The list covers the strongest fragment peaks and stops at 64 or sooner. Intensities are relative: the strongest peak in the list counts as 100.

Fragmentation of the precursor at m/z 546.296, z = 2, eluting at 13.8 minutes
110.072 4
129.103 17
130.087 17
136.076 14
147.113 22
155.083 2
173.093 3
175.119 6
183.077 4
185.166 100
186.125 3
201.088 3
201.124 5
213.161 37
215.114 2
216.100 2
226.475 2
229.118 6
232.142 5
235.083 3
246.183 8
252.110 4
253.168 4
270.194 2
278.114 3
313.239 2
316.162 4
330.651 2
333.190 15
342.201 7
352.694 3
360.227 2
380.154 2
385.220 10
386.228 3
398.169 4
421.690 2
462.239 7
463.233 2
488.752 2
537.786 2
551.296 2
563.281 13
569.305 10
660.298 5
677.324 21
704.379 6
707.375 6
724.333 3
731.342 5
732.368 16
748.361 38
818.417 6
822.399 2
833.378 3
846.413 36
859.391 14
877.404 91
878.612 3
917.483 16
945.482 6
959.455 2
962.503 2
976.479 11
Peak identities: 147.113 (y1), 246.183 (y2), 360.227 (y3), 707.375 (y6), 822.399 (y7), 270.194 (b2), 385.220 (b3), 569.305 (b5), 732.368 (b6), 846.413 (b7), 945.482 (b8), 129.103 (y1-H2O), 130.087 (y1-NH3), 253.168 (b2-NH3), 551.296 (b5-H2O), 704.379 (a6), 818.417 (a7), 917.483 (a8), 537.786 (p-NH3++), 136.076 (imm. Y)
Peptide candidates:
#1 IRDPSYNVK, 0.99
Mods: none | Calculated mass: 1090.5771 Da | Matched intensity: 31% | Measured neutral mass: 1090.577 Da | Stretches of unproven order: I1-R2, P4-S5

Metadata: The protein sample was treated with trypsin for digestion. Tandem mass spectra were obtained by HCD.